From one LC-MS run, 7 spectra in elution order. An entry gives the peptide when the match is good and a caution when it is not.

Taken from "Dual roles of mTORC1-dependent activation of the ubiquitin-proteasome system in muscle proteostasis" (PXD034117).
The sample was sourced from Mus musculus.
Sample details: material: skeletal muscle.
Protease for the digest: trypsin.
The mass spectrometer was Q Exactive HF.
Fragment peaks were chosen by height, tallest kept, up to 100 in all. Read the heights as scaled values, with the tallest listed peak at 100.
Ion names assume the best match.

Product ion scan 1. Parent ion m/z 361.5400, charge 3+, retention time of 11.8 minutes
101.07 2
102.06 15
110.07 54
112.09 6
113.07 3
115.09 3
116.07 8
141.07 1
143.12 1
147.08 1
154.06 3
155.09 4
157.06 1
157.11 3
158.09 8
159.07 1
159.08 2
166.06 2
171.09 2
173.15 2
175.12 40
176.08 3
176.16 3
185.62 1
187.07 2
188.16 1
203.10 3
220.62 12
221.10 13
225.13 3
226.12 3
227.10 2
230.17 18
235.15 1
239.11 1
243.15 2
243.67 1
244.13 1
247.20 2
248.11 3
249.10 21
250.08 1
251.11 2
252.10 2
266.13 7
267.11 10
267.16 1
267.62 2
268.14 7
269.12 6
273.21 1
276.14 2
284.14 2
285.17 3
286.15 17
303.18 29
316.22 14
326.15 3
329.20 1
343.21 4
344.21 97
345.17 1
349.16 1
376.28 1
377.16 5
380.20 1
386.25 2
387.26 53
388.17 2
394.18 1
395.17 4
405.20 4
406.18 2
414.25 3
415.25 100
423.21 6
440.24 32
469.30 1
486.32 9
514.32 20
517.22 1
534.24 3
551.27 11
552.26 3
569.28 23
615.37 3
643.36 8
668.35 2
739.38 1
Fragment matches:
415.25  b2
344.21  b1
110.07  immonium H
387.26  a2
175.12  y1
440.24  y3
303.18  y2
569.28  y4
249.10  internal EH-H2O
514.32  b3
230.17  intact tag
286.15  y2-NH3
102.06  immonium E
316.22  a1
220.62  y3++
551.27  y4-H2O
267.11  internal EH
486.32  a3
158.09  y1-NH3
643.36  b4
266.13  internal HQ
423.21  y3-NH3
112.09  immonium R-NH3
377.16  internal EHQ-H2O
395.17  internal EHQ
285.17  y2-H2O
615.37  a4
157.11  y1-H2O
552.26  y4-NH3
101.07  immonium Q
276.14  y4-H2O++
668.35  y5
739.38  y6
239.11  internal EH-CO
Matches:
1. (+229.16)-NAVEHQR	probable

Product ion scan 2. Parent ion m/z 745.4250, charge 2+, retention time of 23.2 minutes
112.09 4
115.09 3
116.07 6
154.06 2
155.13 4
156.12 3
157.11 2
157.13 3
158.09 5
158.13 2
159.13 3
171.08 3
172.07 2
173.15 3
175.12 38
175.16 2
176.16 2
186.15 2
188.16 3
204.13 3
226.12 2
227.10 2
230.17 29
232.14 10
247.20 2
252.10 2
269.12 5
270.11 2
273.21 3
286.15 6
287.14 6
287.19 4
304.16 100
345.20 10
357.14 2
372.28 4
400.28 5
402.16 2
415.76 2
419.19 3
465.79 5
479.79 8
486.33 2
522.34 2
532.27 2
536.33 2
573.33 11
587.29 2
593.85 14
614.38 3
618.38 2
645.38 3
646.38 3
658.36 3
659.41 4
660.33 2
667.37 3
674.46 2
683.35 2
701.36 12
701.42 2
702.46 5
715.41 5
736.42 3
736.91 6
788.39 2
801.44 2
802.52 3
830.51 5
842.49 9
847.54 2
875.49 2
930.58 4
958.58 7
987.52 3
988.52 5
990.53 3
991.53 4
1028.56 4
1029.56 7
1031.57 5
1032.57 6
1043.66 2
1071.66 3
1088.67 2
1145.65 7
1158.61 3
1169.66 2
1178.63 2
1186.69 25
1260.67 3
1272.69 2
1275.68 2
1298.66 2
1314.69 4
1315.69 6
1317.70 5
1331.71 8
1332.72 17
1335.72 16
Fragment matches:
304.16  y2
175.12  y1
230.17  intact tag
1186.69  b6
593.85  b6++
573.33  y7++
345.20  b1
479.79  b4++
1145.65  y7
958.58  b4
287.14  y2-NH3
736.91  p-NH3++
286.15  y2-H2O
830.51  b3
158.09  y1-NH3
702.46  b2
112.09  immonium R-NH3
930.58  a4
1071.66  b5
802.52  a3
658.36  b7++
736.42  p-H2O++
419.19  y3
614.38  internal K(+229.16)QQ
1043.66  a5
788.39  y6
157.11  y1-H2O
660.33  y5
486.33  internal K(+229.16)Q
532.27  y4
536.33  b5++
1169.66  b6-NH3
674.46  a2
402.16  y3-NH3
Matches:
1. (+229.16)-DK(+229.16)QQLDER	confident

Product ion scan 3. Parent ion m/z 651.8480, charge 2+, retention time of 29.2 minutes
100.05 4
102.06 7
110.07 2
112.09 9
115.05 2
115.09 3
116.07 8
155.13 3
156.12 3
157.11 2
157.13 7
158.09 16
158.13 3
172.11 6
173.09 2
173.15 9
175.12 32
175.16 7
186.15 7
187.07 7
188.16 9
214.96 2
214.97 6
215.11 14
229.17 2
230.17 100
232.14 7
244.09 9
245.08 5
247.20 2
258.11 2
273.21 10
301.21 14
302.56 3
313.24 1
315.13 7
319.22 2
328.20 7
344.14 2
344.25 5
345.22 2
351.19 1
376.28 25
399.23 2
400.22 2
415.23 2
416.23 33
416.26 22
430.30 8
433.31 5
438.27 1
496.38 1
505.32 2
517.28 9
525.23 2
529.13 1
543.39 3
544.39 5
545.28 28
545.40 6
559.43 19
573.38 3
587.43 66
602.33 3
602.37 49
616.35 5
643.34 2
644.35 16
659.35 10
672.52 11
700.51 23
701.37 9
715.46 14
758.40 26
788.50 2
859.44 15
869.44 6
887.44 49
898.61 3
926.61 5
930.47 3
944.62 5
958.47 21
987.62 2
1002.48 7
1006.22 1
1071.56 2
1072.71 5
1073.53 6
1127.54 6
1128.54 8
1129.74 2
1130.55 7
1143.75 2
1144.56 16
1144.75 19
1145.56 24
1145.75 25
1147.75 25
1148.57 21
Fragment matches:
230.17  intact tag
416.23  b2
175.12  y1
545.28  b3
758.40  b6
416.26  y4
958.47  b8
644.35  b4
158.09  y1-NH3
215.11  y2-NH3
301.21  b1
659.35  y7
273.21  a1
112.09  immonium R-NH3
517.28  a3
701.37  b5
244.09  internal GGE
328.20  y3-NH3
232.14  y2
102.06  immonium E
315.13  internal GGEA
1002.48  y10
869.44  y9-H2O
616.35  a4
602.33  y6
930.47  a8
258.11  internal GEA
344.14  internal DEV
157.11  y1-H2O
1071.56  b9
345.22  y3
399.23  y4-NH3
Matches:
1. (+229.16)-ADEVGGEALGR	confident

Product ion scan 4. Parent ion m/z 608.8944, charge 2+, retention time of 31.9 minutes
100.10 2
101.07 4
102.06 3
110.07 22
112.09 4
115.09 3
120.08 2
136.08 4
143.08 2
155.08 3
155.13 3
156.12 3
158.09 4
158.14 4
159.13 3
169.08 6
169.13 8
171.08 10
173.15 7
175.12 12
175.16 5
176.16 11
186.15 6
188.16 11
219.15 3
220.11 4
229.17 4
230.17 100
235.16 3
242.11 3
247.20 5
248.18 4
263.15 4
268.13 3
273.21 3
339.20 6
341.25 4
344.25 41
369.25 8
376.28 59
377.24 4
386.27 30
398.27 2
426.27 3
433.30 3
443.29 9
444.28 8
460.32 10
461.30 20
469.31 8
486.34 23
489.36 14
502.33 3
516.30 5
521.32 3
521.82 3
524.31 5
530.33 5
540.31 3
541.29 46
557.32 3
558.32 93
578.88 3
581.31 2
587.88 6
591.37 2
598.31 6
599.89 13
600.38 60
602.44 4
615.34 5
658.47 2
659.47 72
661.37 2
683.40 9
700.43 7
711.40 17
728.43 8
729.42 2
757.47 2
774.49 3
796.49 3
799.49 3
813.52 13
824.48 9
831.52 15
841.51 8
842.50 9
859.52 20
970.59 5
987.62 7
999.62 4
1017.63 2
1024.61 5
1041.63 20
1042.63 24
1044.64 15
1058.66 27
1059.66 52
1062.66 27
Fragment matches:
230.17  intact tag
558.32  b3
659.47  y4
600.38  p-NH3++
376.28  y1
541.29  b3-NH3
386.27  b1
711.40  b5-NH3
831.52  y6
489.36  y2
813.52  a6
599.89  p-H2O++
824.48  b6-NH3
443.29  b2
841.51  b6
728.43  b5
700.43  a5
598.31  b4-NH3
615.34  b4
112.09  immonium R-NH3
602.44  y3
774.49  y5
540.31  b3-H2O
426.27  b2-NH3
757.47  y5-NH3
Matches:
1. (+229.16)-RGN(+0.98)GLIK(+229.16)	confident

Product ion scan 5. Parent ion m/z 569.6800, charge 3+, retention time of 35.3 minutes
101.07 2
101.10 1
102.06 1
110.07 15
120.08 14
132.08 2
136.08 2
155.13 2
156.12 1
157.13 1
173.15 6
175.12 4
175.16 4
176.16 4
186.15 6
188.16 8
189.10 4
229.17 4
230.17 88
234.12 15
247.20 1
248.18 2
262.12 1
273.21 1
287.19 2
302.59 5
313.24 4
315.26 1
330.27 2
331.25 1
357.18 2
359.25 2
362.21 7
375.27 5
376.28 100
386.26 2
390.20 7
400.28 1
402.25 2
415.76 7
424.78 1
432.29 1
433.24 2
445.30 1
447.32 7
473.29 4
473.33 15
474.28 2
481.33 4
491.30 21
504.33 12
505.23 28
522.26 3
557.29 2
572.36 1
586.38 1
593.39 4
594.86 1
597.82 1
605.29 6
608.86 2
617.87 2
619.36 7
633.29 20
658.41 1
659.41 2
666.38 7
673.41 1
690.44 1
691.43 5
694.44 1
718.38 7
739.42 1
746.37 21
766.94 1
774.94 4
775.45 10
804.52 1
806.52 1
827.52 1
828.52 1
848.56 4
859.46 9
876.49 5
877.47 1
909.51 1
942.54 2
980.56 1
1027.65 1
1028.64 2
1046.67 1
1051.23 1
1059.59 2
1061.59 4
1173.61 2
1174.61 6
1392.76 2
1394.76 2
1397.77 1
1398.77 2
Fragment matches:
376.28  y1
230.17  intact tag
505.23  b2
491.30  y2
746.37  b4
633.29  b3
859.46  b5
666.38  b7++
390.20  b1
718.38  a4
362.21  a1
605.29  a3
473.29  y2-H2O
848.56  y3
593.39  y6-NH3++
481.33  y4++
359.25  y1-NH3
608.86  b6++
659.41  y7++
474.28  y2-NH3
357.18  internal DQL
101.07  immonium Q
586.38  internal IK(+229.16)N(+0.98)
424.78  y3++
Matches:
1. (+229.16)-C(+57.02)DQLIK(+229.16)N(+0.98)K(+229.16)	probable

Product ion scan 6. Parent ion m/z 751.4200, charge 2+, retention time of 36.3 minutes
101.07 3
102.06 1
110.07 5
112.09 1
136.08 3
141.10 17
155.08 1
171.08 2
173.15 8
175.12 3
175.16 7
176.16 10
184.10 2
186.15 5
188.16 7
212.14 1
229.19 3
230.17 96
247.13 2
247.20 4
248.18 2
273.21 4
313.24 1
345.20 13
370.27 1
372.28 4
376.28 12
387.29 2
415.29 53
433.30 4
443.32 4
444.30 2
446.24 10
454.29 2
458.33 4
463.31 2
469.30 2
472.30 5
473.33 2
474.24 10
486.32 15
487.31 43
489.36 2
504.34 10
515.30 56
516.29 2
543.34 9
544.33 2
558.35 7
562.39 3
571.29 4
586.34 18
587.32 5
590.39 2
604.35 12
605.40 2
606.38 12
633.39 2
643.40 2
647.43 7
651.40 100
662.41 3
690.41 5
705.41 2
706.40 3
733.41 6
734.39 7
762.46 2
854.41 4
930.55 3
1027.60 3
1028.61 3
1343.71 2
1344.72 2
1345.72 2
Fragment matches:
230.17  intact tag
345.20  b1
376.28  y1
446.24  a2
474.24  b2
647.43  y4
571.29  b3
854.41  b6
1028.61  y8 isotope
930.55  y7
1027.60  y8
489.36  y2
762.46  y5
102.06  immonium E
Matches:
1. (+229.16)-DEPPADGTLK(+229.16) at M+1	likely

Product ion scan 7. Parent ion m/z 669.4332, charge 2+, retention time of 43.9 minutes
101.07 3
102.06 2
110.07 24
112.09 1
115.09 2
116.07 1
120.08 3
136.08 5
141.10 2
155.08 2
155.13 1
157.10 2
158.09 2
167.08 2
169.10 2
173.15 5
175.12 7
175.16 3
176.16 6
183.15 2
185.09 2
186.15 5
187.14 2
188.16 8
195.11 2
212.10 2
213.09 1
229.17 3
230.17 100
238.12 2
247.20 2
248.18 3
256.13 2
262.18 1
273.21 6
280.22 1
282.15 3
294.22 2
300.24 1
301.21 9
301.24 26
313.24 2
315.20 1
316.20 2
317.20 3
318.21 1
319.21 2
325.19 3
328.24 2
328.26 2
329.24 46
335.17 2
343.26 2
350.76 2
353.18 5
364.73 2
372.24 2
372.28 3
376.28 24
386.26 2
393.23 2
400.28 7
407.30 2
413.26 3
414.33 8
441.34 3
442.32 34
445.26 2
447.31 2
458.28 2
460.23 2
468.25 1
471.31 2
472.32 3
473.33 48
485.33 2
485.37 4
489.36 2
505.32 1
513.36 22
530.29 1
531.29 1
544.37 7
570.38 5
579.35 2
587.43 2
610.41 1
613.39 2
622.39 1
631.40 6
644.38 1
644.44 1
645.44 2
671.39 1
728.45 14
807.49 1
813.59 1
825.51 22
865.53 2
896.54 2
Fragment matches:
230.17  intact tag
473.33  y2
329.24  b1
442.32  b2
301.24  a1
376.28  y1
513.36  b3
825.51  y6
728.45  y5
414.33  a2
544.37  y3
631.40  y4
353.18  internal APPS
485.37  a3
413.26  y6++
282.15  internal PPS
896.54  y7
141.10  internal AP-CO
185.09  internal PS
169.10  internal AP
316.20  y4++
238.12  internal PSA-H2O
167.08  internal PS-H2O
195.11  internal PP
256.13  internal PSA
613.39  y4-H2O
157.10  internal PS-CO
364.73  y5++
865.53  b7
610.41  b4
807.49  y6-H2O
505.32  y8++
Matches:
1. (+229.16)-VIAPPSAPK(+229.16)	confident